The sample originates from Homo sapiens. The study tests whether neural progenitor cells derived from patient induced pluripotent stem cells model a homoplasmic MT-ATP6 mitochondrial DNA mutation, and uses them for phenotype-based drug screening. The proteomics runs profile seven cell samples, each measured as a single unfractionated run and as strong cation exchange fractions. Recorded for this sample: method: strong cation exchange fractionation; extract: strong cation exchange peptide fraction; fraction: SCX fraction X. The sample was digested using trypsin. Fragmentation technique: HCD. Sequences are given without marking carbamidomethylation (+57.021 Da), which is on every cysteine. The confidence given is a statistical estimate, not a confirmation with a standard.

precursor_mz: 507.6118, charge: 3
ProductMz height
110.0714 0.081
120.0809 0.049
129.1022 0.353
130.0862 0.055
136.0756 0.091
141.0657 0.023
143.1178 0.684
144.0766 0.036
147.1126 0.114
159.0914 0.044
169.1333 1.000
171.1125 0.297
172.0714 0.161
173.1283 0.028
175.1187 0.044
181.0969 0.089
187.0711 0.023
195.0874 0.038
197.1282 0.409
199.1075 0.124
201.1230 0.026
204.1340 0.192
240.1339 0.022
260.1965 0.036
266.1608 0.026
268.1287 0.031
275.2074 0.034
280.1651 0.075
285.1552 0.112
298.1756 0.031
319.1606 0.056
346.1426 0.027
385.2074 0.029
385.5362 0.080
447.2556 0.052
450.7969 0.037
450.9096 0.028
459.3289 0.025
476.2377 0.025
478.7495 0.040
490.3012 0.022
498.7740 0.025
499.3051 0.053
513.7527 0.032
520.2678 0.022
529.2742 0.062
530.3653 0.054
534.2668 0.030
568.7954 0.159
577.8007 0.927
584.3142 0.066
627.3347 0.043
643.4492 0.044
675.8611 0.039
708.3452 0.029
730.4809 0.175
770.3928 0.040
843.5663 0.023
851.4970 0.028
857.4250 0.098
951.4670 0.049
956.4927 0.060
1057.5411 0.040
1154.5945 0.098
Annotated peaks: y1 = 147.1126; y2 = 204.1340; y3 = 319.1606; y4 = 447.2556; y5 = 584.3142; y6 = 770.3928; y7 = 857.4250; y8 = 956.4927; y8(2+) = 478.7495; y9 = 1057.5411; y9(2+) = 529.2742; y10 = 1154.5945; y10(2+) = 577.8007; y11(2+) = 627.3347; y12(2+) = 675.8611; y12(3+) = 450.9096; b2 = 171.1125; y1-H2O = 129.1022; y1-NH3 = 130.0862; y9-H2O(2+) = 520.2678; y10-H2O(2+) = 568.7954; a2 = 143.1178; internal-VP-CO = 169.1333; internal-TV-CO = 173.1283; internal-PT-H2O = 181.0969; internal-VP = 197.1282; internal-PT = 199.1075; internal-TV = 201.1230; internal-HK = 266.1608; internal-VPT-H2O = 280.1651; internal-VPT = 298.1756; internal-PTVS = 385.2074; internal-PTVSWH = 708.3452; imm H = 110.0714; imm W = 159.0914
Matches:
#1 AVPVPTVSWHKDGK - almost certain
Molecular formula: C70H109N19O19
Calculated monoisotopic mass: 1519.8147 Da
From protein: Titin (TTN, Q8WZ42)
Location: 15339-15352
Organism: Homo sapiens
Observed mass: 1519.814 Da
Residues the ladder does not order: A1-V2